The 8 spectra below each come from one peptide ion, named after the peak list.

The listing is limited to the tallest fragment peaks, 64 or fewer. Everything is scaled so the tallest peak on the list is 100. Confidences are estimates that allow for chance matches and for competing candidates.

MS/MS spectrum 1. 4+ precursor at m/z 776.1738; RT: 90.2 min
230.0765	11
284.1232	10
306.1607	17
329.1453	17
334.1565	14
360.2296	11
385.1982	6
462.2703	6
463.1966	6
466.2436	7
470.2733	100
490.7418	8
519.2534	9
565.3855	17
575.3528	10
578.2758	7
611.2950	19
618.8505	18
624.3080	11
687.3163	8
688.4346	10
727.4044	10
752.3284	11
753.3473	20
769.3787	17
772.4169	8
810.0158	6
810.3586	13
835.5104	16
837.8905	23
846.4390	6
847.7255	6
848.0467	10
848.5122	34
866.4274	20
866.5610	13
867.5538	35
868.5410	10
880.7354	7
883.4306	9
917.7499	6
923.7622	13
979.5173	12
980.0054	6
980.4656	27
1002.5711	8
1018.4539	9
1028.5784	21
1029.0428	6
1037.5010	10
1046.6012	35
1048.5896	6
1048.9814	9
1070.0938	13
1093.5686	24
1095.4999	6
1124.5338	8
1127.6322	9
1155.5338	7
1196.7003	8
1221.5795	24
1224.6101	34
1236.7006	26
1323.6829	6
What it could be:
  VRPVLPGEPTPPPGLLLFPSGPGGPSDPPTR - 90%
Error: -1.6 ppm | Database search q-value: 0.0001 | Protein match: Kinesin-like protein KIFC1 (KIFC1, Q9BW19) | Position in protein: 317-347 | Residues whose order the peaks leave open: V1-L5, P6-G7, P9-T10, P12-F18, P25-D27, P28-R31
Peaks accounted for: 284.1232 int PGE, 360.2296 b7^2, 385.1982 y7^2, 462.2703 int PPPGL, 470.2733 y4, 490.7418 y10^2, 519.2534 y11^2, 565.3855 b5, 575.3528 int PPPGLL, 611.2950 y13^2, 769.3787 y7, 848.5122 b8, 883.4306 y9, 980.0054 y20^2, 980.4656 y10, 1028.5784 b10-18, 1037.5010 y11, 1046.6012 b10, 1124.5338 y12, 1221.5795 y13

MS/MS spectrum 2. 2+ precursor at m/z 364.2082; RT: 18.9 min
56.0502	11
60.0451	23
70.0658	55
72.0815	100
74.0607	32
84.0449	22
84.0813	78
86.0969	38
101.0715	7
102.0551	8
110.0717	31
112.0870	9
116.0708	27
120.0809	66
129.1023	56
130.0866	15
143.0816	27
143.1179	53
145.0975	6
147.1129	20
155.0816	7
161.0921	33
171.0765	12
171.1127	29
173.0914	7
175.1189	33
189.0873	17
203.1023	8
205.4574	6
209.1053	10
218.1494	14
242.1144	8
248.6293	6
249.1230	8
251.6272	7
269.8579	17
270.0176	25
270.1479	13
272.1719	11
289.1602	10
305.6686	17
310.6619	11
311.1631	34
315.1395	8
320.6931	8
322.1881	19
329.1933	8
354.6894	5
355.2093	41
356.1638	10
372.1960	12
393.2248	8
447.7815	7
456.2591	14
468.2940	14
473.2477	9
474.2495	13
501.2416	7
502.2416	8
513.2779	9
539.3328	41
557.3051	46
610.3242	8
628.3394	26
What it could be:
  STAIHAK - 99%
Error: -0.8 ppm | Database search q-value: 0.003 | Protein match: tRNA-uridine aminocarboxypropyltransferase 1 (DTWD1, Q8N5C7) | Position in protein: 106-112 | Residues whose order the peaks leave open: none
Peaks accounted for: 60.0451 a1, 74.0607 imm(T), 84.0813 imm(K-17), 86.0969 imm(L/I), 110.0717 imm(H), 129.1023 y1-18, 130.0866 y1-17, 147.1129 y1, 161.0921 a2, 171.0765 b2-18, 189.0873 b2, 218.1494 y2, 242.1144 b3-18, 320.6931 y6^2, 322.1881 int AIH, 355.2093 y3, 393.2248 int AIHA, 468.2940 y4, 539.3328 y5

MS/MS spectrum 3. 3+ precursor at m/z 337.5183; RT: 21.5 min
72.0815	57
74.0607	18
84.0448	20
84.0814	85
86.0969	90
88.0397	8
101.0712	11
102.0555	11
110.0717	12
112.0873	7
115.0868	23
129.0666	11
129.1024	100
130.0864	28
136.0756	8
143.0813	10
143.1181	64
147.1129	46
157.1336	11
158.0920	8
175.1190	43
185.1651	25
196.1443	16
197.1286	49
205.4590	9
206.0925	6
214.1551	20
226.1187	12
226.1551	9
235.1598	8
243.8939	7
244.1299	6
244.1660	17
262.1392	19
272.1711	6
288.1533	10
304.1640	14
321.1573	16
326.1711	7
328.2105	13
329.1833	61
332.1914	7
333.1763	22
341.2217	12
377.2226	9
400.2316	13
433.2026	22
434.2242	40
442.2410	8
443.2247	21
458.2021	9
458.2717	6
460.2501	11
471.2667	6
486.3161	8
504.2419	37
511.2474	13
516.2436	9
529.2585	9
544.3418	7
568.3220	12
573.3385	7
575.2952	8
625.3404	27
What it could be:
  AADKGPAAGPR - 90%
Error: +2.5 ppm | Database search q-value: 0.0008 | Protein match: ATP-dependent RNA helicase DDX54 (DDX54, Q8TDD1) | Position in protein: 2-12 | Residues whose order the peaks leave open: A8-G9
Peaks accounted for: 84.0814 imm(K-17), 88.0397 imm(D), 112.0873 imm(R-17), 115.0868 a2, 143.0813 b2, 158.0920 y1-17, 175.1190 y1, 272.1711 y2, 377.2226 y8^2, 400.2316 y4, 443.2247 b5, 471.2667 y5, 568.3220 y6, 625.3404 y7

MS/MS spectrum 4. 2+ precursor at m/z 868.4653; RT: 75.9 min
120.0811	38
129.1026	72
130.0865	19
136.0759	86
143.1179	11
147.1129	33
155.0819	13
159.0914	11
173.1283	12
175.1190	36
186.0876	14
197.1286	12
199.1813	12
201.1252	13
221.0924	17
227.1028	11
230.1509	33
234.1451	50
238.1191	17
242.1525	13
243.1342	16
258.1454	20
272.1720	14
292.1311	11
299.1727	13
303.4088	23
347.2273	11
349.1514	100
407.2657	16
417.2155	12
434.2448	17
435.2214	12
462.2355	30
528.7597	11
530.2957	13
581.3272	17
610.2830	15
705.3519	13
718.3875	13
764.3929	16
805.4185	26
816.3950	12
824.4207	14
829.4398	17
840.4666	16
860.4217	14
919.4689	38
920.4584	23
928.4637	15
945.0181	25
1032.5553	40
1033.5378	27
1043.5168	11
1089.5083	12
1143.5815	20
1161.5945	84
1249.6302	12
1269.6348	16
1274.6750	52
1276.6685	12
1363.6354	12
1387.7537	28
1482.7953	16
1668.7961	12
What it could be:
  YGQLIEINSHSLFSK - 90%
Error: +12.6 ppm | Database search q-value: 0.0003 | Protein match: Pachytene checkpoint protein 2 homolog (TRIP13, Q15645) | Position in protein: 206-220 | Residues whose order the peaks leave open: Y1-G2, S11-F13
Peaks accounted for: 120.0811 imm(F), 129.1026 y1-18, 130.0865 y1-17, 136.0759 imm(Y), 147.1129 y1, 173.1283 int SL-28, 186.0876 int GQ, 201.1252 int SL, 221.0924 b2, 234.1451 y2, 242.1525 int QL, 243.1342 int IE, 299.1727 int GQL, 349.1514 b3, 435.2214 int SLFS, 462.2355 b4, 581.3272 y5, 718.3875 y6, 805.4185 y7, 919.4689 y8, 1032.5553 y9, 1143.5815 y10-18, 1161.5945 y10, 1274.6750 y11, 1387.7537 y12

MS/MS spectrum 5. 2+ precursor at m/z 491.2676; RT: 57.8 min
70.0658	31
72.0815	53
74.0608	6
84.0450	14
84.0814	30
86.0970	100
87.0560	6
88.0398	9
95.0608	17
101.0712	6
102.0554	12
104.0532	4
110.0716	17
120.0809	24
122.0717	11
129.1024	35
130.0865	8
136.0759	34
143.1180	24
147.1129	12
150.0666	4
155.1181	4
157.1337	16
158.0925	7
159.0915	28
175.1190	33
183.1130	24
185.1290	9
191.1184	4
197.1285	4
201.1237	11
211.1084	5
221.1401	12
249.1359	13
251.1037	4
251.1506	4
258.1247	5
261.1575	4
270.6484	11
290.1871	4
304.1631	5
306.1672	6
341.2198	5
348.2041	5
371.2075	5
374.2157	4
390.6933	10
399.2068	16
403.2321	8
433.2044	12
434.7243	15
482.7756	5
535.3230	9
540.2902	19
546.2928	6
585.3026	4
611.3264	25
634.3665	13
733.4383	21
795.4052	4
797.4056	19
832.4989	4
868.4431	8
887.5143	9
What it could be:
  IAWAHLDR - 99%
Error: +1.5 ppm | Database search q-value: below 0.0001 | Protein match: Transcription elongation factor, mitochondrial (TEFM, Q96QE5) | Position in protein: 180-187 | Residues whose order the peaks leave open: L6-D7
Peaks accounted for: 86.0970 imm(L/I), 88.0398 imm(D), 110.0716 imm(H), 157.1337 a2, 158.0925 y1-17, 159.0915 imm(W), 175.1190 y1, 185.1290 b2, 270.6484 y4^2, 306.1672 y5^2, 371.2075 b3, 390.6933 y6-17^2, 399.2068 y6^2, 403.2321 y3, 434.7243 y7^2, 540.2902 y4, 611.3264 y5, 797.4056 y6, 868.4431 y7

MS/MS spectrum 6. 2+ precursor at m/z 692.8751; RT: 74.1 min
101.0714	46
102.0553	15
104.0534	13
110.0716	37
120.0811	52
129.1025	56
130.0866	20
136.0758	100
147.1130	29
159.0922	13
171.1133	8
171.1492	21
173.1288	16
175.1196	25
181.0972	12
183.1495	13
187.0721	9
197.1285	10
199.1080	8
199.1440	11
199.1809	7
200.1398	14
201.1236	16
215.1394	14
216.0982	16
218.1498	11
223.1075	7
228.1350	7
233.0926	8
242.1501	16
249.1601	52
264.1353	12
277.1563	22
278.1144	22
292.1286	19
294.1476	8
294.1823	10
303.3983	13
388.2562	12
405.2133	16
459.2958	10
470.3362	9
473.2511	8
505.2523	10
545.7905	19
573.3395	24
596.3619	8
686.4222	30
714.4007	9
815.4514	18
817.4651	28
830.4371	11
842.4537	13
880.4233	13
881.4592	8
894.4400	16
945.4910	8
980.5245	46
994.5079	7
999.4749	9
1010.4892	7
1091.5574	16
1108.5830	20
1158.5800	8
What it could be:
  LYQYMLNAGLAK - 99%
Error: +9.8 ppm | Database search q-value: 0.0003 | Protein match: General transcription factor 3C polypeptide 1 (GTF3C1, Q12789) | Position in protein: 293-304 | Residues whose order the peaks leave open: L1-Y2, G9-L10
Peaks accounted for: 101.0714 imm(Q), 104.0534 imm(M), 129.1025 y1-18, 130.0866 y1-17, 136.0758 imm(Y), 147.1130 y1, 200.1398 y2-18, 201.1236 y2-17, 218.1498 y2, 242.1501 int AGL, 249.1601 a2, 277.1563 b2, 388.2562 y4, 405.2133 b3, 459.2958 y5, 573.3395 y6, 686.4222 y7, 817.4651 y8, 980.5245 y9, 1091.5574 y10-17, 1108.5830 y10

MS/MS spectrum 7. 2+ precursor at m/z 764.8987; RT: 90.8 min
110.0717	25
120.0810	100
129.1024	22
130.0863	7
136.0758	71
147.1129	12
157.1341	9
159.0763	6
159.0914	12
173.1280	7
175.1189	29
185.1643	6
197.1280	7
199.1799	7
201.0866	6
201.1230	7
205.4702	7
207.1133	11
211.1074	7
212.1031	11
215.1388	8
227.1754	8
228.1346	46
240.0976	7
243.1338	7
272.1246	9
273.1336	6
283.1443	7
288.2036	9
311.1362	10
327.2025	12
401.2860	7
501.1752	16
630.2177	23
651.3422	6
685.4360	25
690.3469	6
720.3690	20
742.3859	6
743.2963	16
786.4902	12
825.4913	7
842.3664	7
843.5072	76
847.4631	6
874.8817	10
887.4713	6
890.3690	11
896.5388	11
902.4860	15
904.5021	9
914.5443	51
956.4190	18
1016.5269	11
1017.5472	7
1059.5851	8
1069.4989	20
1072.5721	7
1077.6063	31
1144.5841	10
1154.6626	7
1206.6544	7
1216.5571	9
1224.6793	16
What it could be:
  AEALQEEVEELLR - 90%
Error: +3.1 ppm | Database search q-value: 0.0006 | Protein match: Helicase POLQ-like (HELQ, Q8TDG4) | Position in protein: 1073-1085 | Residues whose order the peaks leave open: A1-E2, E7-E10
Peaks accounted for: 175.1189 y1, 201.0866 b2, 272.1246 b3, 288.2036 y2, 401.2860 y3, 720.3690 y12-18^2, 887.4713 y7, 1016.5269 y8, 1144.5841 y9

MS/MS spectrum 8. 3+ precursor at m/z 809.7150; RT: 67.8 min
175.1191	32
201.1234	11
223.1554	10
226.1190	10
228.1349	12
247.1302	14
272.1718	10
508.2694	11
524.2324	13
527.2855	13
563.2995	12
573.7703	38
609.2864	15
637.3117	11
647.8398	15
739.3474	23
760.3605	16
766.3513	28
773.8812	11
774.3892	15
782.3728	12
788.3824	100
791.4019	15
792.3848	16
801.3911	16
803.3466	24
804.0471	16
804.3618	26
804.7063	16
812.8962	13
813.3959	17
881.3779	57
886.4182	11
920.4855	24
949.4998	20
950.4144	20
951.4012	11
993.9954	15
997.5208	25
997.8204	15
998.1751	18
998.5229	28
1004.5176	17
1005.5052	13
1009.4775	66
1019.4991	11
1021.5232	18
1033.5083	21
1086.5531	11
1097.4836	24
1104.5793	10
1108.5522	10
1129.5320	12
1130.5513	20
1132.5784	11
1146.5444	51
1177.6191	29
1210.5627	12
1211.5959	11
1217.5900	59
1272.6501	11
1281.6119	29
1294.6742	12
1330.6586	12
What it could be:
  RQQM(+15.99)QDFFLAHKDEEWFR - 99%
Error: +0.2 ppm | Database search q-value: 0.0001 | Protein match: Serrate RNA effector molecule homolog (SRRT, Q9BXP5) | Position in protein: 181-198 | Residues whose order the peaks leave open: R1-D6, W16-F17
Peaks accounted for: 175.1191 y1, 508.2694 y3, 573.7703 y8^2, 609.2864 y9^2, 637.3117 y4, 739.3474 b6-64, 766.3513 y5, 773.8812 b12^2, 774.3892 b12^2 13C, 788.3824 precursor-64^3, 803.3466 b6, 804.0471 precursor-17^3, 812.8962 y12^2, 813.3959 y12^2 13C, 881.3779 y6, 886.4182 b7-64, 950.4144 b7, 1009.4775 y7, 1097.4836 b8, 1146.5444 y8, 1210.5627 b9, 1217.5900 y9, 1281.6119 b10, 1330.6586 y10

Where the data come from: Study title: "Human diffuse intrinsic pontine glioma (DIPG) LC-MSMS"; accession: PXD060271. The biological material was derived from Homo sapiens. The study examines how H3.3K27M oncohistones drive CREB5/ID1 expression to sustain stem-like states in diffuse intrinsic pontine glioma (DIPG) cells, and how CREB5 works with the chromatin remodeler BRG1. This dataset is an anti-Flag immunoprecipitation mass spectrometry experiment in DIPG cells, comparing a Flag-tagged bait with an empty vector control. Experimental condition: material: cells; extract: anti-Flag immunoprecipitation. Cleaved with trypsin. Note that the data were acquired on Q Exactive HF with HCD fragmentation.